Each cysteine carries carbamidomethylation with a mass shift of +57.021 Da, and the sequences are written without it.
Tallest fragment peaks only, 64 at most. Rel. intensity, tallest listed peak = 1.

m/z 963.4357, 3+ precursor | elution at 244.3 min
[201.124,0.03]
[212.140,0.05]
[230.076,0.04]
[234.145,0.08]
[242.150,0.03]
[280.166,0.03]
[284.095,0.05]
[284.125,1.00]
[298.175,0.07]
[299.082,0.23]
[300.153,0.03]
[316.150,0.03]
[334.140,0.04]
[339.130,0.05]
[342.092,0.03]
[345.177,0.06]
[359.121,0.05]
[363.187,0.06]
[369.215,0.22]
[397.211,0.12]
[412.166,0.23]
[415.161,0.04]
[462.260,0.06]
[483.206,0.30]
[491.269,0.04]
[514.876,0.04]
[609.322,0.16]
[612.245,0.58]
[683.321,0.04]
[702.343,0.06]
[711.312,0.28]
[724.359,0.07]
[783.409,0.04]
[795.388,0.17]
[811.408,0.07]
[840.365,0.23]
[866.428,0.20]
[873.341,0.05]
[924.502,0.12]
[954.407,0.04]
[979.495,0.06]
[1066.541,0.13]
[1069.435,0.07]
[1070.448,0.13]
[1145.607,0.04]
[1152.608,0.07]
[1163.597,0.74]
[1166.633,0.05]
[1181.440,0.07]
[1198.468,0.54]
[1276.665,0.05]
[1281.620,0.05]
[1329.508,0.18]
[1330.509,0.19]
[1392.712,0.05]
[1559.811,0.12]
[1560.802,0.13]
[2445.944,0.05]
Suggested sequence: HCIAEVEN[Deamidated]DEMPADLPSLAADFVESK (secure)
Mods: deamidation on N8; Formula: C123H190N30O46S2; Monoisotopic mass: 2887.2892 Da; Mass error: -1.4 ppm; Explained intensity: 61%; Order not fixed by the main ion series: H1-N8, P12-D14, S25-K26
Marked peaks: 234.15 -> y2 | 280.17 -> internal-LPS-H2O | 284.13 -> internal-PAD | 298.18 -> internal-LPS | 300.15 -> internal-AEV | 316.15 -> internal-VES | 334.14 -> internal-ADF | 345.18 -> y3-H2O | 363.19 -> y3 | 369.22 -> internal-PSLA | 397.21 -> internal-PADL | 415.16 -> internal-MPAD | 462.26 -> y4 | 609.32 -> y5 | 724.36 -> y6 | 795.39 -> y7 | 866.43 -> y8 | 954.41 -> b8 | 979.50 -> y9 | 1066.54 -> y10 | 1069.44 -> b9 | 1163.60 -> y11 | 1181.44 -> b10-NH3 | 1198.47 -> b10 | 1276.67 -> y12 | 1329.51 -> b11 | 1330.51 -> b11 M+1 | 1559.81 -> y15 | 1560.80 -> y15 M+1

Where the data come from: Species: Homo sapiens. Acquired with HCD fragmentation.